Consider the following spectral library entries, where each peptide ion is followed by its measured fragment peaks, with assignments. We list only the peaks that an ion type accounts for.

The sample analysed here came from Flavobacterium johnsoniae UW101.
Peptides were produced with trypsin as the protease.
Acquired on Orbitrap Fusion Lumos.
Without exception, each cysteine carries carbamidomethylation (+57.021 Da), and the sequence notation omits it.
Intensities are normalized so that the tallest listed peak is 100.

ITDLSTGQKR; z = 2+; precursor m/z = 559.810
171.076 2 int(ST-H2O)
175.118 14 y1
187.143 35 a2
189.086 1 int(ST)
197.128 6 b2-H2O
201.123 9 int(LS)
215.138 23 b2
217.081 7 int(TD)
229.117 3 int(DL)
295.176 2 y5^2+
303.213 2 y2
312.155 22 b3-H2O
316.151 1 int(DLS)
330.165 37 b3
338.690 7 y6^2+
395.231 18 y7^2+
415.254 6 a4
417.197 3 int(TDLS)
431.272 2 y3
443.249 3 b4
443.738 2 y8-H2O^2+
452.745 22 y8^2+
488.292 19 y4
494.264 9 y9-H2O^2+
503.268 42 y9^2+
512.273 1 b5-H2O
530.278 2 b5
550.804 5 p-H2O^2+
571.329 2 y5-H2O
572.318 1 y5-NH3
589.339 36 y5
658.361 3 y6-H2O
659.349 4 y6-NH3
676.371 100 y6
772.426 2 y7-NH3
789.454 42 y7
886.469 3 y8-H2O
887.459 5 y8-NH3
904.480 100 y8
987.516 3 y9-H2O
988.510 3 y9-NH3
1005.527 46 y9
Posterior probability: 99%

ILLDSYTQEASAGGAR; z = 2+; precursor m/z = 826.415
136.075 19 Y immonium
175.118 11 y1
199.180 91 a2
227.175 85 b2
342.202 16 int(LLD)
360.199 19 y4
518.267 30 y6
589.305 42 y7
718.348 47 y8
846.406 45 y9
947.453 100 y10
1110.513 51 y11
1197.549 61 y12
1312.572 91 y13
1425.657 60 y14
Posterior probability: 99%

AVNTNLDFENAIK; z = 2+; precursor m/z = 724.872
129.102 8 y1-H2O
130.086 9 y1-NH3
143.118 93 a2
147.113 27 y1
171.113 52 b2
188.103 22 int(NT-CO)
198.087 14 int(NT-H2O)
214.119 8 int(VN)
216.098 44 int(NT)
228.135 5 int(NL)
229.119 8 int(LD)
260.197 14 y2
285.156 24 b3
299.172 6 int(NAI)
312.131 8 int(NTN-H2O)
315.130 6 int(ENA)
330.141 9 int(NTN)
331.234 12 y3
343.162 6 int(NLD)
368.194 7 b4-H2O
386.204 10 b4
391.162 5 int(FEN)
443.226 6 int(NTNL)
445.278 27 y4
462.199 10 int(FENA)
483.221 7 b5-NH3
574.320 21 y5
630.816 7 y11-H2O^2+
631.313 9 y11-NH3^2+
721.389 58 y6
819.392 7 y7-NH3
836.415 100 y7
949.500 71 y8
1046.517 14 y9-NH3
1063.542 64 y9
1147.568 7 y10-NH3
1164.589 37 y10
1260.622 7 y11-H2O
1261.611 21 y11-NH3
1278.633 33 y11
Posterior probability: 99%

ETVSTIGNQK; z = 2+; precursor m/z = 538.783
129.102 15 y1-H2O
130.086 4 y1-NH3
147.113 8 y1
159.113 5 int(VS-CO)
169.097 6 int(VS-H2O)
173.128 8 int(TV-CO)
187.107 6 int(VS)
201.123 4 int(TV)
203.102 13 a2
213.087 41 b2-H2O
231.098 15 b2
258.145 9 y2-NH3
275.171 9 y2
312.155 22 b3-H2O
372.188 5 y3-NH3
389.215 10 y3
399.188 8 b4-H2O
429.208 6 y4-NH3
446.236 72 y4
559.320 51 y5
660.368 47 y6
729.391 8 y7-H2O
730.377 6 y7-NH3
747.400 100 y7
828.458 5 y8-H2O
846.469 36 y8
Posterior probability: 99%

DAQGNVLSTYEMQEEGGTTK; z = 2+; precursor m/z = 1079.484
172.072 16 int(GN)
187.071 24 b2
248.160 17 y2
271.140 16 int(GNV)
463.251 52 y5
469.168 22 b5-NH3
486.195 22 b5
568.233 18 b6-NH3
585.263 46 b6
592.293 32 y6
721.333 24 y7
980.435 52 y9
1109.479 44 y10
1272.545 31 y11
1373.590 38 y12
1442.610 17 y13-H2O
1460.621 100 y13
1573.705 66 y14
Posterior probability: 99%